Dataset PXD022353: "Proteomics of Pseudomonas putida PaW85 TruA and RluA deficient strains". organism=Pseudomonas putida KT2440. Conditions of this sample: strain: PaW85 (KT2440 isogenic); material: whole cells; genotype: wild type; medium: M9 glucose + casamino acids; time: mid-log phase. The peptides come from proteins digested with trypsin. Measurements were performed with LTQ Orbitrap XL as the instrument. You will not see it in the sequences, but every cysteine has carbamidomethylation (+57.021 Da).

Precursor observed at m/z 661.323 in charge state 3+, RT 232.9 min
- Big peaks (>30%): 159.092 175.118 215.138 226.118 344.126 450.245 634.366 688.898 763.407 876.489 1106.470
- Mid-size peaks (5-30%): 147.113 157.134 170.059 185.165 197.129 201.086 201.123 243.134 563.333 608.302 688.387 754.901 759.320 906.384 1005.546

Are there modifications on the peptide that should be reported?
The answer is no.

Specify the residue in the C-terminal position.
Arginine, i.e. R.

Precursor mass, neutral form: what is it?
Result 1980.947 Da; calc: (m/z − 1.00728) × 3.

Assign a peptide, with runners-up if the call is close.
VHFNTCFAEIEALFQR
P(correct): 99%

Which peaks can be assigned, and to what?
175.118 y1
201.086 int. AE
215.138 int. EI-CO
243.134 int. EI
450.245 y3
563.333 y4
634.366 y5
759.320 b6
763.407 y6
876.489 y7
906.384 b7
1005.546 y8
1106.470 b9

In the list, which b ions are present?
b6, b7 and b9.